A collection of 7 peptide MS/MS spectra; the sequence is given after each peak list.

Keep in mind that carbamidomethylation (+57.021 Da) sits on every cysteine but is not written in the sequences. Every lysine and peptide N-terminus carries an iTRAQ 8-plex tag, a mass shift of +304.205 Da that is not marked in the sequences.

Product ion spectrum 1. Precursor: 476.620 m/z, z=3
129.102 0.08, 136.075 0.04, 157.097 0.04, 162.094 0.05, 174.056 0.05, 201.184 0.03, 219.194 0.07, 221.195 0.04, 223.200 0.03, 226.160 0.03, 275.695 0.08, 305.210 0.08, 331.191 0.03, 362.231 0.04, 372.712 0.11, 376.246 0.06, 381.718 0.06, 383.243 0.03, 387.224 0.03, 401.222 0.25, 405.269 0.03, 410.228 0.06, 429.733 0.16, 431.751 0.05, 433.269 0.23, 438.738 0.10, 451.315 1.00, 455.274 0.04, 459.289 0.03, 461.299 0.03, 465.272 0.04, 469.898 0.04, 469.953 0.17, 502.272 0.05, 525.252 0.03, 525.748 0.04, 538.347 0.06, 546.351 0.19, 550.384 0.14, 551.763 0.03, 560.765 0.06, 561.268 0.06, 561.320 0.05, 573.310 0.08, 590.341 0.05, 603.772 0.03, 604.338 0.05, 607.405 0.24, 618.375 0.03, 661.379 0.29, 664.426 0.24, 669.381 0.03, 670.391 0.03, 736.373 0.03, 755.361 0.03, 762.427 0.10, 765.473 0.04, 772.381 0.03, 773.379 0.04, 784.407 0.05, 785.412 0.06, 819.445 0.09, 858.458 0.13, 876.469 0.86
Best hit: GALDTGGVK as its M+2 isotope
Confidence: secure, 99%
Peaks accounted for:
internal GV-CO	129.10
internal GV	157.10
y1^2+	226.16
y2^2+	275.70
intact tag	305.21
b1	362.23
y5^2+	383.24
y6-H2O^2+	431.75
b2	433.27
y1	451.32
precursor-H2O^3+	469.95
b3	546.35
y2	550.38
y3	607.41
b4	661.38
y4	664.43
b5	762.43
y5	765.47
b6	819.45
b7-H2O	858.46
b7	876.47

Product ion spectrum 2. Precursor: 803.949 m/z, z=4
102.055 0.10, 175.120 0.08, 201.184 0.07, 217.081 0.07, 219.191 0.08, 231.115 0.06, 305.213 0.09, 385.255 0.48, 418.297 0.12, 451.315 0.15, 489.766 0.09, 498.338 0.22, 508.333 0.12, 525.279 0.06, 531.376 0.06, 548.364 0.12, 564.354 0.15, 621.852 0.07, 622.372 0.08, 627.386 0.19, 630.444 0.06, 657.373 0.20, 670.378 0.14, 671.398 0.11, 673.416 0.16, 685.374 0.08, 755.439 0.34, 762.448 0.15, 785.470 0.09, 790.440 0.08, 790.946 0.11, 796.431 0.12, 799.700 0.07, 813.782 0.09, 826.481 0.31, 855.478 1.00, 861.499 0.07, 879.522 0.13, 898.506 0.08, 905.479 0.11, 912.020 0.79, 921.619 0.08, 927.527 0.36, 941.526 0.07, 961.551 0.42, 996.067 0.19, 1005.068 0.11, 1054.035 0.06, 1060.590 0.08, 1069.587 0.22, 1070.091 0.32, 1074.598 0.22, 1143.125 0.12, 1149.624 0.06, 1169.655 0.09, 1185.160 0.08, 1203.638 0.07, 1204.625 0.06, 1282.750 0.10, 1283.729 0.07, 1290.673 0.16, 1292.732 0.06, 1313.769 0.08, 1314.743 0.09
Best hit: ILVGVFDGHAPLGELVSEFTAQELPIR as its M+1 isotope
Confidence: secure, 99%
Peaks accounted for:
immonium E	102.06
y1	175.12
internal SE	217.08
intact tag	305.21
y3	385.26
b1	418.30
y4	498.34
b2	531.38
b9^2+	621.85
y5	627.39
b3	630.44
b10^2+	657.37
y6	755.44
b12^2+	762.45
b13^2+	790.95
y7	826.48
b14^2+	855.48
b15^2+	912.02
y8	927.53
b16^2+	961.55
b17-H2O^2+	996.07
b17^2+	1005.07
b18-H2O^2+	1060.59
b18^2+	1069.59
b18^2+ isotope	1070.09
y9	1074.60
b19^2+	1143.13
y10	1203.64
y22-H2O^2+	1204.63
y11	1290.67
b10	1313.77

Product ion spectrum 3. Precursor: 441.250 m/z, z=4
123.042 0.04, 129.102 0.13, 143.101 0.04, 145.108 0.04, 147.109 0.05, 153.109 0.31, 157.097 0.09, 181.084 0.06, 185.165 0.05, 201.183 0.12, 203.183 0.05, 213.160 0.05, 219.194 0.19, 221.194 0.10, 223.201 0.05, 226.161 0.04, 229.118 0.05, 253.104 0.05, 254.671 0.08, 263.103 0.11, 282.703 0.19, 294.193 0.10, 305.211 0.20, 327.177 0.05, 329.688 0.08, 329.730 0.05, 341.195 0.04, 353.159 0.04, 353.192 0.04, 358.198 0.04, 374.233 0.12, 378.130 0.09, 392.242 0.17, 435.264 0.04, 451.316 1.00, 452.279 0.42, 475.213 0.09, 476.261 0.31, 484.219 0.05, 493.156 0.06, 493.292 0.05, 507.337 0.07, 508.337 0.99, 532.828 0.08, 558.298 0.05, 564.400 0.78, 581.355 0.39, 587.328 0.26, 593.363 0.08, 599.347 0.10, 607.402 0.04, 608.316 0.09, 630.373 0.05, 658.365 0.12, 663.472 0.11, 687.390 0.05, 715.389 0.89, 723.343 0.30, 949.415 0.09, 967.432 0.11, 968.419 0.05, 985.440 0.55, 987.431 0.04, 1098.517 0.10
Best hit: STDDFDLVLK as its M+1 isotope
Confidence: secure, 99%
Peaks accounted for:
y1^2+	226.16
y2^2+	282.70
intact tag	305.21
internal DDF	378.13
b1	392.24
y1	451.32
internal DDFD	493.16
b2	493.29
y2	564.40
b3	608.32
y3	663.47
b4	723.34
b6-H2O	967.43
b6	985.44
b7	1098.52

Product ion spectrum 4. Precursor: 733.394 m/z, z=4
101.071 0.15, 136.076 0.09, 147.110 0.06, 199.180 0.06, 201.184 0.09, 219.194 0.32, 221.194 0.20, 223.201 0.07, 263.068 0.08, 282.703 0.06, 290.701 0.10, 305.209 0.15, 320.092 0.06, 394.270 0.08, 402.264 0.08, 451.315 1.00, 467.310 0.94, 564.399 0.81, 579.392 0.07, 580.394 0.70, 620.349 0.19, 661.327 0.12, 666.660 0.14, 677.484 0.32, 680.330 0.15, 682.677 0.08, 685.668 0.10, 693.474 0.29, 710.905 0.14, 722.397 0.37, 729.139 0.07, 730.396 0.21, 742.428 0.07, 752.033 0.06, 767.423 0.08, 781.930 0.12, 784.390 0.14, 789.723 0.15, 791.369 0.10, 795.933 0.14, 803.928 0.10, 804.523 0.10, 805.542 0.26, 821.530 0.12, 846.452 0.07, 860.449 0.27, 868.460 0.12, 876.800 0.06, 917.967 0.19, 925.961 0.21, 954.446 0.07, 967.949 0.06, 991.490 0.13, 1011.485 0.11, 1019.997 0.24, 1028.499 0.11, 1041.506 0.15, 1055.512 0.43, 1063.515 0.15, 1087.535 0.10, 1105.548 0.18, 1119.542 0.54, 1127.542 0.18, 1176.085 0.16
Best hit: SIDFEDKFEDM[Dioxidation]GAQLIK
Confidence: probable, 85%
Peaks accounted for:
immonium Q	101.07
y2^2+	282.70
intact tag	305.21
y1	451.32
y6^2+	467.31
y2	564.40
b3	620.35
y3	677.48
b7^2+	722.40
precursor-NH3^4+	729.14
b4	767.42
b8^2+	795.93
y4	805.54
b9^2+	860.45
b10^2+	917.97
b6	1011.49
b13^2+	1063.52
b14^2+	1127.54

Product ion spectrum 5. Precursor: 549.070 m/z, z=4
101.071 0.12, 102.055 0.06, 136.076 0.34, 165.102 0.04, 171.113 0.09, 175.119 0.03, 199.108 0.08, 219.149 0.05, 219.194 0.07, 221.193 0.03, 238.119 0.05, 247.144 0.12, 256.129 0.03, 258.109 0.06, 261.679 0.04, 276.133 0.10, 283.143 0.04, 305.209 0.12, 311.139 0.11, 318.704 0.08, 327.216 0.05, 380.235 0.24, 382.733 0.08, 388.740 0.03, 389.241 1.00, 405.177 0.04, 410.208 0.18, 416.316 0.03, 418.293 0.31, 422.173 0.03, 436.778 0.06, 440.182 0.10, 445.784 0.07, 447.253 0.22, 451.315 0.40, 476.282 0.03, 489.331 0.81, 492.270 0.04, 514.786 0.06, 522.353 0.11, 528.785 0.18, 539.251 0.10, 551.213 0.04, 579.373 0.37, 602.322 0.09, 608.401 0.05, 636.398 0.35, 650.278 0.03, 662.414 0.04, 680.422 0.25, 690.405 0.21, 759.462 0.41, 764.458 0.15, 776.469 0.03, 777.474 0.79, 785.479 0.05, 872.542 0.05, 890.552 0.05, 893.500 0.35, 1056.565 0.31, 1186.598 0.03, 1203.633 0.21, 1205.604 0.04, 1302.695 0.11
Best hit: LAFQEYFVIPTGAK as its M+1 isotope
Confidence: secure, 99%
Peaks accounted for:
immonium Q	101.07
immonium E	102.06
immonium Y	136.08
internal PT-CO	171.11
internal PT	199.11
internal FV-CO	219.15
internal PTG-H2O	238.12
internal FV	247.14
internal PTG	256.13
internal QE	258.11
y2^2+	261.68
internal FQ	276.13
internal YF-CO	283.14
intact tag	305.21
internal YF	311.14
y5-H2O^2+	380.24
y5^2+	389.24
internal FQE	405.18
internal YFV	410.21
b1	418.29
y6-H2O^2+	436.78
internal EYF	440.18
y6^2+	445.78
y1	451.32
b2	489.33
y2	522.35
internal EYFV	539.25
y3	579.37
a3	608.40
b3	636.40
y4-H2O	662.41
y4	680.42
y5-H2O	759.46
b4	764.46
y5	777.47
y6-H2O	872.54
y6	890.55
b5	893.50
b6	1056.57
b7-NH3	1186.60
b7	1203.63
b8	1302.70

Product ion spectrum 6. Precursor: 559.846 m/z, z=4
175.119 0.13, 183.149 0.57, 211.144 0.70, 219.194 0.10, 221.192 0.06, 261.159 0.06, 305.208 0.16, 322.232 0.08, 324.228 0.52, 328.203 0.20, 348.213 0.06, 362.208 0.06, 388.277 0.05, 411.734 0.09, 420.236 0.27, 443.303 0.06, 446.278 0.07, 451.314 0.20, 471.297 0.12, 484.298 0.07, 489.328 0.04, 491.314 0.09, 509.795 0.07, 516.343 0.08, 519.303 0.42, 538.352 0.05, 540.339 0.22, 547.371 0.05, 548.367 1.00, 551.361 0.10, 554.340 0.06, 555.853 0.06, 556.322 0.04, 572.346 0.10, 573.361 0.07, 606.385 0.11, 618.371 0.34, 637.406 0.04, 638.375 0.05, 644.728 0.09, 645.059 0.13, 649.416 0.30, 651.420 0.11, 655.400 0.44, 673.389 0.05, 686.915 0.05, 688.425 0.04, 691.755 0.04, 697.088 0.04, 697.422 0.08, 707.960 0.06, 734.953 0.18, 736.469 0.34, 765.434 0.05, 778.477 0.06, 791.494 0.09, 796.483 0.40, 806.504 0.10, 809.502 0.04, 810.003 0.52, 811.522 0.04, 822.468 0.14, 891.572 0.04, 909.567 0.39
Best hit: N[Deamidated]VVFGLTKIPGIGRR
Confidence: secure, 99%
Peaks accounted for:
y1	175.12
y6^2+	328.20
b1	420.24
y4-NH3	484.30
y11^3+	491.31
b2	519.30
y12^3+	540.34
y13^3+	573.36
y14^3+	606.39
b3	618.37
y6-NH3	638.38
y9^2+	651.42
y6	655.40
y10^2+	707.96
b8^2+	734.95
y11^2+	736.47
b4	765.43
b9^2+	791.49
y12^2+	810.00
b5	822.47

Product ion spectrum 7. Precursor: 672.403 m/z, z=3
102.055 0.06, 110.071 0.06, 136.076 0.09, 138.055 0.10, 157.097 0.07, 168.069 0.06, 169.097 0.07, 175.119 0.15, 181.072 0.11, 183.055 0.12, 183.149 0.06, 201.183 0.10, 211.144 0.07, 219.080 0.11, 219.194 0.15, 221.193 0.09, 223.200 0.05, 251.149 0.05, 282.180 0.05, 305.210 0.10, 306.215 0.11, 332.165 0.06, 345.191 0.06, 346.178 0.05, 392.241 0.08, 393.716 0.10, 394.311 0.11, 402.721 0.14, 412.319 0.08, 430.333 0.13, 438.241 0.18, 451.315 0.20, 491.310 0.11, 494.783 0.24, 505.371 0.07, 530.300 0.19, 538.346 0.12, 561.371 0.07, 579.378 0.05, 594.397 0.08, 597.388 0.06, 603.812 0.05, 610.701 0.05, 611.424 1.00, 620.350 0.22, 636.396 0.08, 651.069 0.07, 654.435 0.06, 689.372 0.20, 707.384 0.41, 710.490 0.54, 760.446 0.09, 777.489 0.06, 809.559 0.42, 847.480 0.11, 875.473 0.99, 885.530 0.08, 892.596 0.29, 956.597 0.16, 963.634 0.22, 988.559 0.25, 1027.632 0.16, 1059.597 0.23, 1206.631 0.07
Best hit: SVESPALAM[Oxidation]VVPLLLR
Confidence: secure, 99%
Peaks accounted for:
immonium E	102.06
internal PA	169.10
y1	175.12
internal PL-CO	183.15
internal PL	211.14
internal AM[Oxidation]	219.08
internal PAL	282.18
intact tag	305.21
y5^2+	306.22
internal LAM[Oxidation]	332.17
internal M[Oxidation]VV	346.18
b1	392.24
b2	491.31
y5-NH3	594.40
y5	611.42
b3	620.35
precursor-CH4SO^3+	651.07
b4-H2O	689.37
b4	707.38
y6	710.49
y7	809.56
a6	847.48
b6	875.47
y8-CH4SO	892.60
y8	956.60
y9-CH4SO	963.63
b7	988.56
y9	1027.63
b8	1059.60
b9	1206.63

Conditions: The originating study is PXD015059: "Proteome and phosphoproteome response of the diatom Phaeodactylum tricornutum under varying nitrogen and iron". organism=Phaeodactylum tricornutum. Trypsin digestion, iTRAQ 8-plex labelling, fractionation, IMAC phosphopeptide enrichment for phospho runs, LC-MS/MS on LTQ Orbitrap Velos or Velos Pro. The digesting enzyme was trypsin. Measurements were performed with LTQ Orbitrap Velos as the instrument.